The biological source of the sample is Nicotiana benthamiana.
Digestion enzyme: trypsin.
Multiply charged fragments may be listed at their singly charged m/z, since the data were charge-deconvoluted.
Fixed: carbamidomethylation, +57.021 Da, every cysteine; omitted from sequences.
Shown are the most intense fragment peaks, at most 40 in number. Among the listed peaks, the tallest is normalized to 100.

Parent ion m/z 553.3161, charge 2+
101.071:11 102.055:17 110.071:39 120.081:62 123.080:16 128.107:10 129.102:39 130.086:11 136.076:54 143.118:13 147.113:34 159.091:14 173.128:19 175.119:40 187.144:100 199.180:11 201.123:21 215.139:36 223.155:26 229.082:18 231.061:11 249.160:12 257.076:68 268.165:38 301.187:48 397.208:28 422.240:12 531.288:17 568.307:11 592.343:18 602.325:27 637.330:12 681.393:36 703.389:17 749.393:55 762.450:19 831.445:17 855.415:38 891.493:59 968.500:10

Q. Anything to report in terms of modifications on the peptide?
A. No.

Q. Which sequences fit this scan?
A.
1. TLEAVGIFQK - firm

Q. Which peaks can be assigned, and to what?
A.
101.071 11 immonium Q
102.055 17 immonium E
110.071 39 unassigned
120.081 62 immonium F
123.080 16 unassigned
128.107 10 unassigned
129.102 39 y1-H2O
130.086 11 y1-NH3
136.076 54 unassigned
143.118 13 unassigned
147.113 34 y1
159.091 14 unassigned
173.128 19 unassigned
175.119 40 unassigned
187.144 100 a2
199.180 11 unassigned
201.123 21 unassigned
215.139 36 b2
223.155 26 unassigned
229.082 18 unassigned
231.061 11 unassigned
249.160 12 unassigned
257.076 68 unassigned
268.165 38 unassigned
301.187 48 unassigned
397.208 28 b4-H2O
422.240 12 y3
531.288 17 unassigned
568.307 11 unassigned
592.343 18 y5
602.325 27 unassigned
637.330 12 unassigned
681.393 36 unassigned
703.389 17 unassigned
749.393 55 unassigned
762.450 19 y7
831.445 17 unassigned
855.415 38 unassigned
891.493 59 y8
968.500 10 unassigned

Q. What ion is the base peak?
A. m/z 187.144 = a2; the first 2 residues (TL), charge 1+, minus CO.

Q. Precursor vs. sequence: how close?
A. The theoretical value, m/z 553.3162, yields a relative error of -0.2 ppm.

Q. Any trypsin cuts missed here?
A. No.

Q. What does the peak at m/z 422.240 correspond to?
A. The ion y3 gives the peak at m/z 422.240; it corresponds to the last 3 residues (FQK), charge 1+.